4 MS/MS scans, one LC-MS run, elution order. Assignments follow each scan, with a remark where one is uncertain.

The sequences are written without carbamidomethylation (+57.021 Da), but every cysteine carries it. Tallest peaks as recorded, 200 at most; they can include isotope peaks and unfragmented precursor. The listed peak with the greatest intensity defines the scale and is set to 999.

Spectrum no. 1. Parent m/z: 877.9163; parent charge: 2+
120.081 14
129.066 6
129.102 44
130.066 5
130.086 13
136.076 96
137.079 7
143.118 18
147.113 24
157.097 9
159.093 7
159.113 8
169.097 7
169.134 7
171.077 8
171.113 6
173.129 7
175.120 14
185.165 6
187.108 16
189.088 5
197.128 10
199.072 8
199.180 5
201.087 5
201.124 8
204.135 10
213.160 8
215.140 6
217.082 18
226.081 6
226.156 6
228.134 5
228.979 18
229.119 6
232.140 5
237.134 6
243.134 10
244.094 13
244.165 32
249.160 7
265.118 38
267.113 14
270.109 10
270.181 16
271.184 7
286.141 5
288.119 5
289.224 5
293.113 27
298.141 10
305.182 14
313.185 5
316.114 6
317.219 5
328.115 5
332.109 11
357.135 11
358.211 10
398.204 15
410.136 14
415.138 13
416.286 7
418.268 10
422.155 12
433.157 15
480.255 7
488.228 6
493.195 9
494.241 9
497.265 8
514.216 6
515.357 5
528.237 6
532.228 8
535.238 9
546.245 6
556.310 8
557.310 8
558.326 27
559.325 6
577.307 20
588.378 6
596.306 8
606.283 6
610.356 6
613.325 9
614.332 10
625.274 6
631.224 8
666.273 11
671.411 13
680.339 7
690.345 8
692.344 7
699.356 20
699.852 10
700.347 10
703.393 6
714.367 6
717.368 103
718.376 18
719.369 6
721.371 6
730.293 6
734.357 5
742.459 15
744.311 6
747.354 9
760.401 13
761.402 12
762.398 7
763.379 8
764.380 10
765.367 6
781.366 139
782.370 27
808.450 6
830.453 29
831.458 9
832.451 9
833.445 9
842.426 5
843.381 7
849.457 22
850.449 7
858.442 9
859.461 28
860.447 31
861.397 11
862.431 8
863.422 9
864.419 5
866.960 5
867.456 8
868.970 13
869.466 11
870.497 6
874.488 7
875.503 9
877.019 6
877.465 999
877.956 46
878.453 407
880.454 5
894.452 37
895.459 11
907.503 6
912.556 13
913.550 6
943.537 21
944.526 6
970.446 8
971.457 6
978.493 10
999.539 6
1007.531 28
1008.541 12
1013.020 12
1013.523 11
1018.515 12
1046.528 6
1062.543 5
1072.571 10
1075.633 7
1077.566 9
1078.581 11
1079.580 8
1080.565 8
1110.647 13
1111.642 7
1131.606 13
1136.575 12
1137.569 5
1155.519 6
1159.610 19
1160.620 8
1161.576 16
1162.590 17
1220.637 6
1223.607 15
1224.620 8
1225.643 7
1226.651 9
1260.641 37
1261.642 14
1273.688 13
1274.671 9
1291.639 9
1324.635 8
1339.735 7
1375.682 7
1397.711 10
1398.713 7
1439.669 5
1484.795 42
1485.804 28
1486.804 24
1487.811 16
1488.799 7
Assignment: VSEDTSELLPGM[+15.9949]TFGR
Confidence: low
Alternatives: VSEDTSELLP[+15.9949]GMTFGR - very low
Fragment ions under the best match:
| m/z | ion |
|---|---|
| 120.08 | imm F |
| 159.11 | a2 |
| 169.10 | b2-H2O |
| 175.12 | y1 |
| 187.11 | b2 |
| 232.14 | y2 |
| 298.14 | b3-H2O |
| 480.26 | y4 |
| 514.22 | b5-H2O |
| 532.23 | b5 |
| 717.37 | y7-CH4SO |
| 718.38 | y7-CH4SO+i |
| 730.29 | b7-H2O |
| 781.37 | y7 |
| 782.37 | y7+i |
| 830.45 | y8-CH4SO |
| 831.46 | y8-CH4SO+i |
| 843.38 | b8-H2O |
| 894.45 | y8 |
| 895.46 | y8+i |
| 943.54 | y9-CH4SO |
| 1007.53 | y9 |
| 1008.54 | y9+i |
| 1136.58 | y10 |
| 1137.57 | y10+i |
| 1159.61 | y11-CH4SO |
| 1160.62 | y11-CH4SO+i |
| 1223.61 | y11 |
| 1224.62 | y11+i |
| 1375.68 | y13-CH4SO |
| 1439.67 | y13 |

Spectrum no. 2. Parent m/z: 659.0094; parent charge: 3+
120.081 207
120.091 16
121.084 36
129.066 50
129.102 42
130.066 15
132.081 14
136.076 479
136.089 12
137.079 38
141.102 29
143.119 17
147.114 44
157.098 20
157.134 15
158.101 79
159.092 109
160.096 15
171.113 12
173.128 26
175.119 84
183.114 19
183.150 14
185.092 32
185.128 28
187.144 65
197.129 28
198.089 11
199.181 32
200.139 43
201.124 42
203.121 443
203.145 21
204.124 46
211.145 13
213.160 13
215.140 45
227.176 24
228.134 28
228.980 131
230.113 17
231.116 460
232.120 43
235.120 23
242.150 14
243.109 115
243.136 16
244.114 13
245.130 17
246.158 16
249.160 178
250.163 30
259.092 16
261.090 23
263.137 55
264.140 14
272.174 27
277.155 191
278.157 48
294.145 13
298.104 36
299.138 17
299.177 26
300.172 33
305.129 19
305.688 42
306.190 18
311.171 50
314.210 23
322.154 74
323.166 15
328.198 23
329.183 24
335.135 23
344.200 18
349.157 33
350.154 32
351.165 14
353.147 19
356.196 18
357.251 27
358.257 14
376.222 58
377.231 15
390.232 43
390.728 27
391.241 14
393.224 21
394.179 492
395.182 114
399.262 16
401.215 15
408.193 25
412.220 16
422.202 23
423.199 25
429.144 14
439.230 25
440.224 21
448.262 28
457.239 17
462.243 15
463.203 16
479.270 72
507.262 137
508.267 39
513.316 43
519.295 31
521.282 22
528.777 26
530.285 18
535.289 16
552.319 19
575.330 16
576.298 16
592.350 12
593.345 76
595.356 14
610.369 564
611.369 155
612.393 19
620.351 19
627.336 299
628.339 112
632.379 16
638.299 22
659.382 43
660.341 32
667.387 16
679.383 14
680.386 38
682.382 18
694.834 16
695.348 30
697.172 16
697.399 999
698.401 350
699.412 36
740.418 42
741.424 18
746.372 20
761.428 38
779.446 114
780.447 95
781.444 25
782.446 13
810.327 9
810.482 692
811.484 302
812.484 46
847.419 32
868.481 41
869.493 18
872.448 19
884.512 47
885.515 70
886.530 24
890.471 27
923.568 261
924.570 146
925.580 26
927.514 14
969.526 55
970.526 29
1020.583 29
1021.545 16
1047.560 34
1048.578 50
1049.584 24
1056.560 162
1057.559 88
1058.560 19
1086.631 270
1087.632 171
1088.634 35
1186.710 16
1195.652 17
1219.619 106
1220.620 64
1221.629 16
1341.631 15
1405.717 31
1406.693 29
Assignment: GANLTIWYSTQIPHFAR
Confidence: very high
Modifications: none; Calculated monoisotopic mass: 1974.0112 Da; Bond coverage: 14 of 16
Fragment ions:
| m/z | ion |
|---|---|
| 120.08 | imm F |
| 121.08 | imm F+i |
| 129.07 | b2 |
| 136.08 | imm Y |
| 137.08 | imm Y+i |
| 159.09 | imm W |
| 160.10 | imm W+i |
| 175.12 | y1 |
| 243.11 | b3 |
| 244.11 | b3+i |
| 246.16 | y2 |
| 311.17 | int NLT-H2O |
| 328.20 | a4 |
| 329.18 | int NLT |
| 356.20 | b4 |
| 393.22 | y3 |
| 401.22 | int TIW |
| 439.23 | b5-H2O |
| 457.24 | b5 |
| 528.78 | y9^2 |
| 530.29 | y4 |
| 552.32 | b6-H2O |
| 627.34 | y5 |
| 628.34 | y5+i |
| 694.83 | y11-NH3^2 |
| 740.42 | y6 |
| 741.42 | y6+i |
| 868.48 | y7 |
| 969.53 | y8 |
| 970.53 | y8+i |
| 1056.56 | y9 |
| 1057.56 | y9+i |
| 1058.56 | y9+2i |
| 1219.62 | y10 |
| 1220.62 | y10+i |
| 1221.63 | y10+2i |

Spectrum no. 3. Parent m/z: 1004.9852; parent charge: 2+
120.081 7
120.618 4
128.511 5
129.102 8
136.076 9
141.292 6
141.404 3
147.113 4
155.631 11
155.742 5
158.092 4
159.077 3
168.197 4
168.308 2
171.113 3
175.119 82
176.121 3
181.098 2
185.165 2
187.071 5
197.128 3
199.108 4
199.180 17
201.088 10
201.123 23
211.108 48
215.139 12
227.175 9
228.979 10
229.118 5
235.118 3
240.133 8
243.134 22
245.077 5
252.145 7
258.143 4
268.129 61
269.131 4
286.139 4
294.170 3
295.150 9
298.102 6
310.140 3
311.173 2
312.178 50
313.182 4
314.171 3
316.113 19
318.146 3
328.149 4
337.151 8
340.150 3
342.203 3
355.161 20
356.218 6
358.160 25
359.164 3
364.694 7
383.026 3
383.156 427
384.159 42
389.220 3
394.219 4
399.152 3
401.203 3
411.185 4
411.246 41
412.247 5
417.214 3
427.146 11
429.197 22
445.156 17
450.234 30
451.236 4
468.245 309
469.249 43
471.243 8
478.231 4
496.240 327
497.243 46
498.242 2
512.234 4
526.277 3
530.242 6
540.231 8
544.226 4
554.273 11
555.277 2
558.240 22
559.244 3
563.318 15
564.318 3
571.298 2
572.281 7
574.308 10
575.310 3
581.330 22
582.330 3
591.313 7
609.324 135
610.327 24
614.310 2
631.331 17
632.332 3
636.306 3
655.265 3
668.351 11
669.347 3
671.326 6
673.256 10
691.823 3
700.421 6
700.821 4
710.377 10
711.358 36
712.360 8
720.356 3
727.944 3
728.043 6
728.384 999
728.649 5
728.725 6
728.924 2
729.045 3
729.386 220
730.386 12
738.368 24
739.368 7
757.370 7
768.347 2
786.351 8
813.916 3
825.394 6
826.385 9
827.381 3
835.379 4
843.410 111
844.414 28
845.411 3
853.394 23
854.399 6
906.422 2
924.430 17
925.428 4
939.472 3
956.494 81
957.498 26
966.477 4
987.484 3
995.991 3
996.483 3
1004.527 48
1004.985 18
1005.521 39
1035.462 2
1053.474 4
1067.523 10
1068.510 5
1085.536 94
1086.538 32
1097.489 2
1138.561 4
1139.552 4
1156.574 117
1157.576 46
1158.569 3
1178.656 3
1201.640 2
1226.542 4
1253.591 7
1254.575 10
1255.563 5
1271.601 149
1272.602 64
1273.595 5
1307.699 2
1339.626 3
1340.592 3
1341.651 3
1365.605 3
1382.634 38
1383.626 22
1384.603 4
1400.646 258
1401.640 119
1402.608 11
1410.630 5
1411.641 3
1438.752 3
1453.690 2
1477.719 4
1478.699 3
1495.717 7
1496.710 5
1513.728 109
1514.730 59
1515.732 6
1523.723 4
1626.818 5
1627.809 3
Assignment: LN[-17.0265]GDIIEDAEIDPGYVHR
Confidence: moderate
Fragment ions:
| m/z | ion |
|---|---|
| 136.08 | imm Y |
| 158.09 | y1-NH3 |
| 159.08 | int DA-CO |
| 175.12 | y1 |
| 176.12 | y1+i |
| 187.07 | int DA |
| 199.18 | int II-CO |
| 201.09 | int AE |
| 201.12 | int DI-CO |
| 211.11 | b2 |
| 215.14 | int IE-CO |
| 227.18 | int II |
| 229.12 | int DI |
| 240.13 | a3 |
| 243.13 | int IE |
| 245.08 | int ED |
| 268.13 | b3 |
| 269.13 | b3+i |
| 286.14 | int GDI |
| 294.17 | y2-H2O |
| 295.15 | y2-NH3 |
| 298.10 | int EDA-H2O |
| 312.18 | y2 |
| 313.18 | y2+i |
| 314.17 | int AEI |
| 316.11 | int EDA |
| 318.15 | int PGY |
| 340.15 | int IED-H2O |
| 342.20 | int DII |
| 355.16 | a4 |
| 356.22 | int IIE |
| 358.16 | int IED |
| 359.16 | int IED+i |
| 383.16 | b4 |
| 384.16 | b4+i |
| 394.22 | y3-NH3 |
| 411.25 | y3 |
| 412.25 | y3+i |
| 417.21 | int PGYV |
| 429.20 | int IEDA |
| 445.16 | int EDAE |
| 468.25 | a5 |
| 469.25 | a5+i |
| 471.24 | int DIIE |
| 478.23 | b5-H2O |
| 496.24 | b5 |
| 497.24 | b5+i |
| 498.24 | b5+2i |
| 554.27 | int PGYVH |
| 555.28 | int PGYVH+i |
| 574.31 | y4 |
| 575.31 | y4+i |
| 581.33 | a6 |
| 582.33 | a6+i |
| 591.31 | b6-H2O |
| 609.32 | b6 |
| 610.33 | b6+i |
| 614.31 | y5-NH3 |
| 631.33 | y5 |
| 632.33 | y5+i |
| 636.31 | y11^2 |
| 691.82 | y12-H2O^2 |
| 700.82 | y12^2 |
| 710.38 | a7 |
| 711.36 | y6-NH3 |
| 712.36 | y6-NH3+i |
| 720.36 | b7-H2O |
| 728.38 | y6 |
| 738.37 | b7 |
| 739.37 | b7+i |
| 757.37 | y13^2 |
| 813.92 | y14^2 |
| 825.39 | y7-H2O |
| 826.39 | y7-NH3 |
| 827.38 | y7-NH3+i |
| 835.38 | b8-H2O |
| 843.41 | y7 |
| 844.41 | y7+i |
| 845.41 | y7+2i |
| 853.39 | b8 |
| 854.40 | b8+i |
| 906.42 | b9-H2O |
| 924.43 | b9 |
| 925.43 | b9+i |
| 939.47 | y8-NH3 |
| 956.49 | y8 |
| 957.50 | y8+i |
| 1004.99 | precursor^2 |
| 1035.46 | b10-H2O |
| 1053.47 | b10 |
| 1067.52 | y9-H2O |
| 1068.51 | y9-NH3 |
| 1085.54 | y9 |
| 1086.54 | y9+i |
| 1138.56 | y10-H2O |
| 1139.55 | y10-NH3 |
| 1156.57 | y10 |
| 1157.58 | y10+i |
| 1158.57 | y10+2i |
| 1253.59 | y11-H2O |
| 1254.58 | y11-NH3 |
| 1271.60 | y11 |
| 1272.60 | y11+i |
| 1273.60 | y11+2i |
| 1382.63 | y12-H2O |
| 1383.63 | y12-H2O+i |
| 1400.65 | y12 |
| 1401.64 | y12+i |
| 1495.72 | y13-H2O |
| 1496.71 | y13-H2O+i |
| 1513.73 | y13 |
| 1514.73 | y13+i |
| 1515.73 | y13+2i |
| 1626.82 | y14 |
| 1627.81 | y14+i |

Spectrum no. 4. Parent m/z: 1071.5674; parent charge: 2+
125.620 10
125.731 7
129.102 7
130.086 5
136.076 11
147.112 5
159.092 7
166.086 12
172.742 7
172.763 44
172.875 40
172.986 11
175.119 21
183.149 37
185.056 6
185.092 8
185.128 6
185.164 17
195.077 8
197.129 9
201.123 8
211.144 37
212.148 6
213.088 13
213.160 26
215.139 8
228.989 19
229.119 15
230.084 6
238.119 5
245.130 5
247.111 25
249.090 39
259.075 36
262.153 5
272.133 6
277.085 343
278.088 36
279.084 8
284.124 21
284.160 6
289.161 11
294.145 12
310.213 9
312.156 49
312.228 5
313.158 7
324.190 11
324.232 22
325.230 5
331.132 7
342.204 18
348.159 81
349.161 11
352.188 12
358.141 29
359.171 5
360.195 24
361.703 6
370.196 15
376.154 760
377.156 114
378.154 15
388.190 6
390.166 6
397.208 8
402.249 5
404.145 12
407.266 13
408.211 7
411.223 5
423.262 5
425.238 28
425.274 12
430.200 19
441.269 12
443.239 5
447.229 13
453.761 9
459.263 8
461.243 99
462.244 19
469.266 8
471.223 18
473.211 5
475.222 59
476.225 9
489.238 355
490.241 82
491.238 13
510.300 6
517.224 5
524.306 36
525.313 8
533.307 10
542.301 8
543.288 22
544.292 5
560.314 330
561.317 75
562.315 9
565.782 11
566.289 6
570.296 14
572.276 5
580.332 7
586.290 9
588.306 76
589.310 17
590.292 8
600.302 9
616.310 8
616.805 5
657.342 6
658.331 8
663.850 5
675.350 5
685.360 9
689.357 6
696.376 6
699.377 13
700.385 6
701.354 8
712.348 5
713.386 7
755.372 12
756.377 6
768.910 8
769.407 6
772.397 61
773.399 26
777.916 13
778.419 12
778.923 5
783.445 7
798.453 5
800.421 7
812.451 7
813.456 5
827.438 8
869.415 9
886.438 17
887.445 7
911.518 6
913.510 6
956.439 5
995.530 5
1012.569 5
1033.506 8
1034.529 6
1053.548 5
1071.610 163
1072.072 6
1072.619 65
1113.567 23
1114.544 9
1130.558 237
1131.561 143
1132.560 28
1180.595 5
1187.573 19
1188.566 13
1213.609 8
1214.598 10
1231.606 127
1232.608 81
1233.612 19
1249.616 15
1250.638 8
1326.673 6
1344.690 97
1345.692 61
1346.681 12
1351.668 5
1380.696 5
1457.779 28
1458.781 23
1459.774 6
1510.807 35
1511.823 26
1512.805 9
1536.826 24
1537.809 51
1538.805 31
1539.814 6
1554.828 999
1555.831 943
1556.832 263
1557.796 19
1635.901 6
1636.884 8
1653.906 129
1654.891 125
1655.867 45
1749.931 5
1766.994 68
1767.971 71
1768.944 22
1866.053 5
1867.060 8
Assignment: no confident match

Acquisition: Experimental condition: organism: Metallosphaera javensis; material: whole cells; treatment: none (host monoculture). The proteins were cleaved with trypsin. Spectra from Orbitrap Exploris 480, fragmentation method HCD.